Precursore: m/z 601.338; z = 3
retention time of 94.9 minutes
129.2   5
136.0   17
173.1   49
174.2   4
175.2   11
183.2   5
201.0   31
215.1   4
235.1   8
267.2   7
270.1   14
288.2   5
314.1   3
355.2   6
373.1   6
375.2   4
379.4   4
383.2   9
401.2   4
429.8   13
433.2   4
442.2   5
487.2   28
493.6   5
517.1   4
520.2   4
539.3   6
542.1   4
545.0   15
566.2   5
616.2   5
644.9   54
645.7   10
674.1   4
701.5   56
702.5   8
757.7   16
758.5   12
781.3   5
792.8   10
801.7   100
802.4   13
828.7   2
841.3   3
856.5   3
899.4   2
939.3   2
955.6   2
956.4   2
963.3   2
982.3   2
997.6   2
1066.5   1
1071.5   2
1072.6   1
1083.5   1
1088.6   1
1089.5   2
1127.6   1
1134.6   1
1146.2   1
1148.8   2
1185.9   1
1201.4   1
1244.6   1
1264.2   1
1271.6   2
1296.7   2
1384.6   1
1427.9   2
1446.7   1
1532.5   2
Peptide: SLSLLSLDDIERLATR
Estimated confidence: confident, 99%
Elemental formula: C77H136N22O27; Matched intensity: 69%; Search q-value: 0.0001; Precursor neutral mass: 1800.992 Da; Residues the ladder does not order: S1-L2, S6-L7, I10-E11, R12-T15
Assigned peaks: y(1) (175.2) | y(5) (616.2) | y(7)^2+ (429.8) | y(8)^2+ (487.2) | y(9) (1088.6) | y(9)^2+ (545.0) | y(11)^2+ (644.9) | y(12)^2+ (701.5) | y(13)^2+ (757.7) | y(14)^2+ (801.7) | b(2) (201.0) | b(3) (288.2) | b(4) (401.2) | y(4)-18 (442.2) | y(8)-18 (955.6) | y(9)-17 (1071.5) | b(2)-18 (183.2) | b(3)-18 (270.1) | b(4)-18 (383.2) | a(2) (173.1) | y(14)-18^2+ or y(14)-17^2+ (792.8) | y(9)-17 isotope (1072.6)

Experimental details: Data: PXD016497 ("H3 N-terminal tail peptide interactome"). The sample was prepared from Xenopus laevis. Experimental condition: material: egg extract; extract: biotinylated H3.3 N-terminal tail peptide pull-down, streptavidin beads. The digestion used trypsin. Instrument and fragmentation method: Orbitrap Fusion, HCD. Low-resolution MS/MS; allow 0.5 m/z on fragment masses.